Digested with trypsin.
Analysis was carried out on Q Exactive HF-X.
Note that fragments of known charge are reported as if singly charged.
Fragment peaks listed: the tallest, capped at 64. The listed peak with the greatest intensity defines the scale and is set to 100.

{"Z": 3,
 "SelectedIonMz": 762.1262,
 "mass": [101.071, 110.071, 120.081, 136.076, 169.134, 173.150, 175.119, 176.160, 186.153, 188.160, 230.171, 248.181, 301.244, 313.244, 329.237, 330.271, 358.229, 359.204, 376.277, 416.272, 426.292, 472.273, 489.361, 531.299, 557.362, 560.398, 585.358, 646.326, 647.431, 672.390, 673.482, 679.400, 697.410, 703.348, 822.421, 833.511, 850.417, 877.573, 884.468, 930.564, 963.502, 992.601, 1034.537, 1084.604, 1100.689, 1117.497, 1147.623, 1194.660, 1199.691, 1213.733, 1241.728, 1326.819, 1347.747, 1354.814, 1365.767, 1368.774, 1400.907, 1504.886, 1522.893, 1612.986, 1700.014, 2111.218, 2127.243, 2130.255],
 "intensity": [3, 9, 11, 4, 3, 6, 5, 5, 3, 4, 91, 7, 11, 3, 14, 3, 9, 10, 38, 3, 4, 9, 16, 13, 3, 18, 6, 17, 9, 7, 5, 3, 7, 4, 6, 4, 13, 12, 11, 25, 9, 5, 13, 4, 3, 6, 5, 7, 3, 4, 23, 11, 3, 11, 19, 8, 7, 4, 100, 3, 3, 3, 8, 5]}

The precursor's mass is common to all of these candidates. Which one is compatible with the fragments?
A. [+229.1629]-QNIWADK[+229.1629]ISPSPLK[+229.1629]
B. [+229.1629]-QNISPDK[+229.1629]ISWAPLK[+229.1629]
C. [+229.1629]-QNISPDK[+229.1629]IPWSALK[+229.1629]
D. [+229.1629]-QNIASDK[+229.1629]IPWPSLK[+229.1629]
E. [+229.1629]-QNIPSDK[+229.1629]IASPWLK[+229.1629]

Final answer: C, [+229.1629]-QNISPDK[+229.1629]IPWSALK[+229.1629].

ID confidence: 99%
Identified fragments:
101.071 → Q immonium
230.171 → intact tag
358.229 → b1
376.277 → y1
472.273 → b2
489.361 → y2
557.362 → a3
560.398 → y3
585.358 → b3
647.431 → y4
672.390 → b4
833.511 → y5
884.468 → b6
930.564 → y6
1213.733 → a7
1241.728 → b7
1326.819 → a8
1354.814 → b8
1400.907 → y8
1612.986 → y10
1700.014 → y11